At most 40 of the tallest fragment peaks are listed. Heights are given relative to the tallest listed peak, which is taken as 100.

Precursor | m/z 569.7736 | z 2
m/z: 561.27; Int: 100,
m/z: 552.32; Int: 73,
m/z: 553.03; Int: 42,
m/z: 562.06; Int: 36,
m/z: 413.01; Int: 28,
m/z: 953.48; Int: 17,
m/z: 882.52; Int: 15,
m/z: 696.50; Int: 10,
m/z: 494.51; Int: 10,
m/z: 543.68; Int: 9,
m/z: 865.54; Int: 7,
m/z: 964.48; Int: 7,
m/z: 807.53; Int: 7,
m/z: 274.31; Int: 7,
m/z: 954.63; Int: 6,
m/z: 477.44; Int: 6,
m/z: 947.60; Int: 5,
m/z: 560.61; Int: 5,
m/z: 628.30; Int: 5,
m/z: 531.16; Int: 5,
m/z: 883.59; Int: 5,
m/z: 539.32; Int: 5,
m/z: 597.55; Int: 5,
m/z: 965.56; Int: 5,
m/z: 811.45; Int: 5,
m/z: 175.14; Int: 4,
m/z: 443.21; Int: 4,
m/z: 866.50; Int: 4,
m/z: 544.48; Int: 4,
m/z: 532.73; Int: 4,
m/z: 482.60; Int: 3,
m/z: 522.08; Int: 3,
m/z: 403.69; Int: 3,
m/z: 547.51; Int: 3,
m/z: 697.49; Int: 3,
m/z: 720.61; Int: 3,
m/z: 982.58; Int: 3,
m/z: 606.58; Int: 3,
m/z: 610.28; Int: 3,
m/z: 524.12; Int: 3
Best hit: (+57.02)-QESNEYRR
Estimated probability: 85%
Alternative assignments: other (15%)
Modified residues: carbamidomethylation on the N-terminus; Chemical formula: C45H71N17O18; Calculated monoisotopic mass: 1137.5163 Da; Matched intensity: 19%; Source protein: Vimentin (Vim, P20152); Location: 314-321; Species: Mus musculus
Fragment assignments:
m/z: 561.27; Int: 100 "?",
m/z: 552.32; Int: 73 "?",
m/z: 553.03; Int: 42 "?",
m/z: 562.06; Int: 36 "?",
m/z: 413.01; Int: 28 "y6(2+)",
m/z: 953.48; Int: 17 "y7",
m/z: 882.52; Int: 15 "?",
m/z: 696.50; Int: 10 "?",
m/z: 494.51; Int: 10 "y3",
m/z: 543.68; Int: 9 "?",
m/z: 865.54; Int: 7 "?",
m/z: 964.48; Int: 7 "b7",
m/z: 807.53; Int: 7 "y6-NH3",
m/z: 274.31; Int: 7 "?",
m/z: 954.63; Int: 6 "y7 iso1",
m/z: 477.44; Int: 6 "?",
m/z: 947.60; Int: 5 "?",
m/z: 560.61; Int: 5 "?",
m/z: 628.30; Int: 5 "b5-NH3",
m/z: 531.16; Int: 5 "?",
m/z: 883.59; Int: 5 "?",
m/z: 539.32; Int: 5 "?",
m/z: 597.55; Int: 5 "?",
m/z: 965.56; Int: 5 "b7 iso1",
m/z: 811.45; Int: 5 "?",
m/z: 175.14; Int: 4 "y1",
m/z: 443.21; Int: 4 "?",
m/z: 866.50; Int: 4 "?",
m/z: 544.48; Int: 4 "?",
m/z: 532.73; Int: 4 "?",
m/z: 482.60; Int: 3 "?",
m/z: 522.08; Int: 3 "?",
m/z: 403.69; Int: 3 "?",
m/z: 547.51; Int: 3 "?",
m/z: 697.49; Int: 3 "?",
m/z: 720.61; Int: 3 "?",
m/z: 982.58; Int: 3 "?",
m/z: 606.58; Int: 3 "?",
m/z: 610.28; Int: 3 "?",
m/z: 524.12; Int: 3 "?"

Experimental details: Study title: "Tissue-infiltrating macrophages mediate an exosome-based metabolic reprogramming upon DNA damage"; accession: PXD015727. In terms of species, the sample is from Mus musculus. The sample: run type: fraction series; material: bone marrow-derived macrophage conditioned medium; medium: serum-free medium; time: 24 hours culture; extract: SDS-PAGE gel slices, in-gel trypsin digest. Proteolysis: trypsin. Source instrument: LTQ Orbitrap. Expect fragment mass errors of up to 0.5 m/z.